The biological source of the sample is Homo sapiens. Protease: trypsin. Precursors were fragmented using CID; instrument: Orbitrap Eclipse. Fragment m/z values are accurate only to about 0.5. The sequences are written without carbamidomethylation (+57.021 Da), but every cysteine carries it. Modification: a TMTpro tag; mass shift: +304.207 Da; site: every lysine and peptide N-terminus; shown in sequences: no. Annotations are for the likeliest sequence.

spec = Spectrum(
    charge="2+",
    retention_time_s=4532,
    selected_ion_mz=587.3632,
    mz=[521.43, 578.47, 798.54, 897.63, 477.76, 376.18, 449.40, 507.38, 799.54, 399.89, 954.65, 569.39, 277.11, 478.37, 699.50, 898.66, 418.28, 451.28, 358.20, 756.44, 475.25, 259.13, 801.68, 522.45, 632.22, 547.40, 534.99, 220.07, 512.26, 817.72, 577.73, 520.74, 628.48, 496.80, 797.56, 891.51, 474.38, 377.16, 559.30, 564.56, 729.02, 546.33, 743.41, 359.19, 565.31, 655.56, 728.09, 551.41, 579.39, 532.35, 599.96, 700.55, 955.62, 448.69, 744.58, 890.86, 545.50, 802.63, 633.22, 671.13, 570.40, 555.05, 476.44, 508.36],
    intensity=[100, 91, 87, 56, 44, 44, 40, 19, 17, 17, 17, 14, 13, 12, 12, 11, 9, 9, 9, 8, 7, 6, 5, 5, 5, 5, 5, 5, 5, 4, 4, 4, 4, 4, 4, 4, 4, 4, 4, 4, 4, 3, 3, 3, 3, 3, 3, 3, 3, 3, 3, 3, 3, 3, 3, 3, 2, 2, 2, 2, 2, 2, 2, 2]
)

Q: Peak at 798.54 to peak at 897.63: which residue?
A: A difference of 99.09 is observed; it matches valine (V), residue mass 99.07.

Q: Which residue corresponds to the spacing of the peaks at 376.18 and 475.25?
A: It works out to 99.07, which fits valine (V) (residue mass 99.07).

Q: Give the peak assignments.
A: 578.47: prec-18^2, 798.54: b5, 897.63: b6, 376.18: y4, 799.54: b5 iso1, 954.65: b7, 277.11: y3, 699.50: b4, 898.66: b6 iso1, 418.28: b1, 358.20: y4-18, 756.44: y8, 475.25: y5, 259.13: y3-18, 220.07: y2, 628.48: b3, 377.16: y4 iso1, 546.33: y6, 700.55: b4 iso1, 955.62: b7 iso1, 476.44: y5 iso1

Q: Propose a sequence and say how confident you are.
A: LPLAVVGSN - secure

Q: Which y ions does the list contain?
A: y2, y3, y4, y5, y6 and y8.

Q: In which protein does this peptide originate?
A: Septin-7 (SEPTIN7, Q16181), residues 244 to 252.

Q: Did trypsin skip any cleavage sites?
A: None were missed.

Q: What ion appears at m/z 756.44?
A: What appears at m/z 756.44 is y8, namely the last 8 residues (PLAVVGSN), charge 1+.